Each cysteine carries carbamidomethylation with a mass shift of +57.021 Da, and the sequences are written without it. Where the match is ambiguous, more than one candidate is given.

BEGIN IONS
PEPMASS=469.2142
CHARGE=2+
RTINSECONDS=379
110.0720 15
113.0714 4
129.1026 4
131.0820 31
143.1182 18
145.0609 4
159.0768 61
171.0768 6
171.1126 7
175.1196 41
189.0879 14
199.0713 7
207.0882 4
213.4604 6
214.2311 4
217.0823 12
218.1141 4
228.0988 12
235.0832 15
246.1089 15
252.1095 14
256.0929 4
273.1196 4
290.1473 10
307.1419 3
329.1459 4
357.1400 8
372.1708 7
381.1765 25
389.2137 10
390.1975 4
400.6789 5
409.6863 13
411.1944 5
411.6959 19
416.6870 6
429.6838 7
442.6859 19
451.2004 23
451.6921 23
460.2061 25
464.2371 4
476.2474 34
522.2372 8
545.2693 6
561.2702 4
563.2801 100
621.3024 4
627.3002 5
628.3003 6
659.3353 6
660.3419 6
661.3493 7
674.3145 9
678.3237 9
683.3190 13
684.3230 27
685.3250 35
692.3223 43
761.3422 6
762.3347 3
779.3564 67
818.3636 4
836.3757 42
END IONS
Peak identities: 131.0820 = a2, 145.0609 = internal GS, 159.0768 = b2, 175.1196 = y1, 189.0879 = internal SE-28, 199.0713 = internal SE-18, 217.0823 = internal SE, 218.1141 = a3, 228.0988 = b3-18, 246.1089 = b3, 273.1196 = y2-17, 290.1473 = y2, 357.1400 = b4-18, 381.1765 = y7-18^2, 389.2137 = y3, 409.6863 = y8-18^2, 460.2061 = p-18^2, 476.2474 = y4, 545.2693 = y5-18, 563.2801 = y5, 674.3145 = y6-18, 692.3223 = y6, 761.3422 = y7-18, 762.3347 = y7-17, 779.3564 = y7, 818.3636 = y8-18, 836.3757 = y8
Possible identities:
- TGSESSVDR - secure, 99%
Monoisotopic mass: 936.4149 Da | Error: -1.1 ppm | Matched intensity: 63% | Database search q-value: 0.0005 | Protein match: Coatomer subunit gamma-2 (copg2, Q9PUE4) | Taxon: Danio rerio | Observed mass: 936.414 Da

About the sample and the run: The analysed material came from Danio rerio. Sample details: material: gastrointestinal tract. Proteolysis: trypsin. The peptide ions were fragmented by HCD; the mass spectrometer was Q Exactive HF.